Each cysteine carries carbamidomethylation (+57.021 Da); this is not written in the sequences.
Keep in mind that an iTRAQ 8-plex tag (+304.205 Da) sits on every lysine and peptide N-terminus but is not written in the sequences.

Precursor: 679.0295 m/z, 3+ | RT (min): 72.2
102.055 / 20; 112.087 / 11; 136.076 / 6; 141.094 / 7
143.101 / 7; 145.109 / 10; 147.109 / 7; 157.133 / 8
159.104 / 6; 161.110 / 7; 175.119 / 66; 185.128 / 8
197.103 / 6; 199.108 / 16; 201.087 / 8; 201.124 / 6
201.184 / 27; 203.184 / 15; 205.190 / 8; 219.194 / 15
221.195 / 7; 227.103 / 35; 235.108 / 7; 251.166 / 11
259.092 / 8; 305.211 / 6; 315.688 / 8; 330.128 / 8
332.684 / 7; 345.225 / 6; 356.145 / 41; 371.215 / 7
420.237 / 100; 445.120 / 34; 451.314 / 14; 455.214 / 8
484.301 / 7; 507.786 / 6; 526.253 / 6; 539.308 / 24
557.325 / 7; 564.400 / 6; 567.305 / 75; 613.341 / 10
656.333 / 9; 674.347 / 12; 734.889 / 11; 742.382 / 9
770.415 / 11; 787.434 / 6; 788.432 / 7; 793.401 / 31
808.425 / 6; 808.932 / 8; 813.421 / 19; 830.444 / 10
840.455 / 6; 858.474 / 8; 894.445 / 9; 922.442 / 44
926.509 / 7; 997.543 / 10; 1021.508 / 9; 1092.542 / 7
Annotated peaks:
175.119: y1
251.166: y4(2+)
315.688: y5(2+)
830.444: y7
507.786: y9(2+)
557.325: y10(2+)
734.889: y13(2+)
808.425: y14(2+)
420.237: b1
567.305: b2
793.401: b4
922.442: b5
1021.508: b6
1092.542: b7
371.215: y3-NH3
484.301: y4-NH3
613.341: y5-NH3
742.382: y6-NH3
813.421: y7-NH3
926.509: y8-NH3
997.543: y9-NH3
539.308: a2
894.445: a5
157.133: internal AI-CO
185.128: internal AI
199.108: internal PE-CO
201.087: internal AE
227.103: internal PE
259.092: internal EE
330.128: internal AEE
356.145: internal PEE
455.214: internal PEEV
526.253: internal PEEVA
102.055: imm. E
112.087: imm. R-NH3
305.211: tag ion
808.932: y14(2+) iso1
Sequences that fit:
1. DFPEEVAIAEELGRR (99%)
Modified residues: only the fixed ones; Theoretical neutral mass: 2034.0689 Da; Precursor error: -1.1 ppm; Backbone bonds with an ion: 10 of 14; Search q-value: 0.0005; Residues whose order the peaks leave open: P3-E4, A9-E10, L12-R14

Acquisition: The origin of the sample is Rattus rattus. Conditions of this sample: material: INS-1E insulinoma cells; strain: INS-1E. Protease used: trypsin. For these measurements the instrument was LTQ Orbitrap Velos and fragmentation was done by HCD.